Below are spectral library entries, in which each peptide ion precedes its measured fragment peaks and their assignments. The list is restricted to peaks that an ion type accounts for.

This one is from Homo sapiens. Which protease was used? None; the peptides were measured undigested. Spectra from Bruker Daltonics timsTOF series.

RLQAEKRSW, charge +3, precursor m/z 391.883
Peak: 270.189 / 9 (b2)
Peak: 370.247 / 6 (a3)
Peak: 398.245 / 34 (b3)
Peak: 441.283 / 28 (a4)
Peak: 448.225 / 23 (y3)
Peak: 469.280 / 40 (b4)
Peak: 559.296 / 14 (y4-NH3)
Peak: 570.324 / 17 (a5)
Peak: 576.319 / 100 (y4)
Peak: 581.296 / 9 (b5-NH3)
Peak: 598.327 / 25 (b5)
Peak: 687.346 / 17 (y5-H2O)
Peak: 705.360 / 59 (y5)
Peak: 726.421 / 8 (b6)
Peak: 759.379 / 8 (y6-NH3)
Peak: 776.399 / 43 (y6)
Peak: 1173.631 / 30 (precursor)
Est. probability: 99%

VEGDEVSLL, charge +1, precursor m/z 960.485
Peak: 302.091 / 14 (int(EGD))
Peak: 344.143 / 13 (int(DEV))
Peak: 373.167 / 10 (a4)
Peak: 401.162 / 33 (b4)
Peak: 431.138 / 31 (int(EGDE))
Peak: 502.208 / 19 (a5)
Peak: 512.189 / 24 (b5-H2O)
Peak: 530.204 / 89 (b5)
Peak: 601.279 / 48 (a6)
Peak: 611.267 / 13 (b6-H2O)
Peak: 629.269 / 100 (b6)
Peak: 698.298 / 41 (b7-H2O)
Peak: 716.308 / 53 (b7)
Peak: 829.387 / 10 (b8)
Est. probability: 99%